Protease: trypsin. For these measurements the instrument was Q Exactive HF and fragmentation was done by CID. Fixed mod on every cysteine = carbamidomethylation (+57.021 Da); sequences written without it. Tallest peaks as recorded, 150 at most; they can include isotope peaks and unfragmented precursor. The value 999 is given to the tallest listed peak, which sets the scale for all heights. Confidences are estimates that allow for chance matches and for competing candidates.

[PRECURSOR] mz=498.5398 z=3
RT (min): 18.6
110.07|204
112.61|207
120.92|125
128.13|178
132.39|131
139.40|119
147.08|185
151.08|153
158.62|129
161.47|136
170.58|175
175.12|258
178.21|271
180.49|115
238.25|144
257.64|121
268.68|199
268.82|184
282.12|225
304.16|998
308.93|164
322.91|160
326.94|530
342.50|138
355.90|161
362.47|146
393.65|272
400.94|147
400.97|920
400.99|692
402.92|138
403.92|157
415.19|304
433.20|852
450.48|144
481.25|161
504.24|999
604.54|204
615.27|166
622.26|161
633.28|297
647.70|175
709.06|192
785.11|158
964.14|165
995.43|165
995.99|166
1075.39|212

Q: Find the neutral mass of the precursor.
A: It is 1492.598 Da, since (m/z − 1.00728) × 3 gives that value.

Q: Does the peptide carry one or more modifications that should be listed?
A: Yes; phosphorylation on S5.

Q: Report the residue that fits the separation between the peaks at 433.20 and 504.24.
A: The gap is 71.04, which matches alanine (A), residue mass 71.04.

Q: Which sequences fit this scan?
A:
* GSHIS[+79.9663]QGNEAEER 0.95

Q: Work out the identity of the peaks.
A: 504.24 (y4); 304.16 (y2); 433.20 (y3); 415.19 (y3-H2O); 633.28 (y5); 175.12 (y1); 282.12 (b3); 110.07 (immonium H); 615.27 (y5-H2O)

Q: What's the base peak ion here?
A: The signal at m/z 504.24 corresponds to y4, namely the last 4 residues (AEER), charge 1+.

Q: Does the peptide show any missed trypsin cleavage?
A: It has none.